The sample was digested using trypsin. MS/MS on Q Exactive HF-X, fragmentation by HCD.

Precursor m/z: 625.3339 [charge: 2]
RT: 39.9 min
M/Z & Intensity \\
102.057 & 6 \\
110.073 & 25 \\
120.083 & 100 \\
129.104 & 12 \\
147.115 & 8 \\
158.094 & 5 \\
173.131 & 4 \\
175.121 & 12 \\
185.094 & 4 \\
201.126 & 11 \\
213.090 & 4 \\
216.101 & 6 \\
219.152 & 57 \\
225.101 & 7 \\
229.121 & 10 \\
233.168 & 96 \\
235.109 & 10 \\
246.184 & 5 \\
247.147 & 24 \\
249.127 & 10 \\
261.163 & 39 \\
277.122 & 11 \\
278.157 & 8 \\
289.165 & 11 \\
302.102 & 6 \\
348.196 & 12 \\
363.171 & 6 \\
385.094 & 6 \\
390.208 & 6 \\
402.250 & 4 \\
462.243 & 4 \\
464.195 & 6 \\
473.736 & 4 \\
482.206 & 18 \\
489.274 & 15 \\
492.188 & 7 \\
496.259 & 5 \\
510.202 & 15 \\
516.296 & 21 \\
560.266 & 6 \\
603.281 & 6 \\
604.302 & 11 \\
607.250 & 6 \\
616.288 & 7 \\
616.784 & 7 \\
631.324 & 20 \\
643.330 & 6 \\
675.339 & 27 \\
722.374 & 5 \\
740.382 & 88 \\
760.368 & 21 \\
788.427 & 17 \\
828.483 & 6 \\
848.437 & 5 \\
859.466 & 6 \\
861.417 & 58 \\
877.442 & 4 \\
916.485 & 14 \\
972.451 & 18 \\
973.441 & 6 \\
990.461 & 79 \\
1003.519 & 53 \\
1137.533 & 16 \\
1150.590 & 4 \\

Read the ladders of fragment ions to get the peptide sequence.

Since the precursor at m/z 625.3339 has charge 2+, its neutral mass is 1248.653 Da.

With water plus a proton (19.018) as the starting point, the y ladder from the C-terminus reads:
y1 147.115: +128.097 = K
y2 246.184: +99.069 = V
y ion 489.274: +243.090 = possibly D + Q, or E + N, or G + W
y ion 604.302: +115.028 = maybe D
y ion 675.339: +71.037 = A
y ion 788.427: +113.088 = L/I
y ion 859.466: +71.039 = A
y ion 916.485: +57.019 = G
y ion 1003.519: +87.034 = S
y ion 1150.590: +147.071 = F
Last y -> MH+ (whole peptide): 99.07 = V

The b ladder begins at 1.007 (a proton) and is read from the N-terminus:
b2 247.147: +246.140 = possibly F + V
b ion 462.243: +215.096 = possibly N + T, or Q + S

Together the steps give VFSGALA<gap 115.028><gap 243.090>VK, with each open stretch written as its mass. I and L are not distinguished.

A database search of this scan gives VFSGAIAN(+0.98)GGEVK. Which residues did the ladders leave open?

Gap 115.028 -> N(+0.98) (115.027)
Gap 243.090 -> GGE (243.086)
The whole peptide comes to 1248.635 Da, against 1248.653 measured.

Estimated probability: 99%
Peak annotations: imm(E) 102.057, imm(F) 120.083, y1-H2O 129.104, y1 147.115, internal-SGA 216.101, a2 219.152, y2 246.184, b2 247.147, internal-FSGA 363.171, b5 462.243, y5 489.274, y6 604.302, y7 675.339, y8 788.427, y9 859.466, y10 916.485, y11 1003.519, y12 1150.590